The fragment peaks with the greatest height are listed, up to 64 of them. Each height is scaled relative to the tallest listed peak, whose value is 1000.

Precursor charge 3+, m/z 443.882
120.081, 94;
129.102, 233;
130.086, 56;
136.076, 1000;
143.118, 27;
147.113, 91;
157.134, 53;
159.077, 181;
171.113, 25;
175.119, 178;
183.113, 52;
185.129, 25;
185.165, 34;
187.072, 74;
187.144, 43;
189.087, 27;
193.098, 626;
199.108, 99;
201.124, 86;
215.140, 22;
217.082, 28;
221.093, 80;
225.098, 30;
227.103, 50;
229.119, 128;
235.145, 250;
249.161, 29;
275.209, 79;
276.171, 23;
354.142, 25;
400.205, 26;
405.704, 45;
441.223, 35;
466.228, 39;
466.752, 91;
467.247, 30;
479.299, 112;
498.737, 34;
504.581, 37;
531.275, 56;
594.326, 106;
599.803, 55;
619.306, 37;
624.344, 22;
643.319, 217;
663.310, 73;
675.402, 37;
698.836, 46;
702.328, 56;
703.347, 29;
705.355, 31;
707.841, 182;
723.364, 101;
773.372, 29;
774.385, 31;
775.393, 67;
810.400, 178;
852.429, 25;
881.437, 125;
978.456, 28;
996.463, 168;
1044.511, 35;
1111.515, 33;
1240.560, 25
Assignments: 120.081 (imm(F)) | 129.102 (y1-H2O) | 130.086 (y1-NH3) | 136.076 (imm(Y)) | 147.113 (y1) | 159.077 (int AS) | 187.072 (int DA) | 189.087 (int SE-CO) | 193.098 (a2) | 201.124 (int ID-CO) | 217.082 (int SE) | 221.093 (b2) | 229.119 (int ID) | 275.209 (y2) | 276.171 (int FK) | 405.704 (y7++) | 441.223 (y8++) | 479.299 (y4) | 498.737 (y9++) | 594.326 (y5) | 705.355 (y6-H2O) | 723.364 (y6) | 810.400 (y7) | 881.437 (y8) | 978.456 (y9-H2O) | 996.463 (y9)
Plausible peptides: {"GYIDASEDGFKK": "99%"}
Calculated monoisotopic mass: 1328.6248 Da
Explained intensity: 63%
Measured neutral mass: 1328.624 Da
Order not shown by the fragments: G1-Y2, G9-F10

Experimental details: The protease used was trypsin. Spectrometer: Orbitrap Fusion Lumos.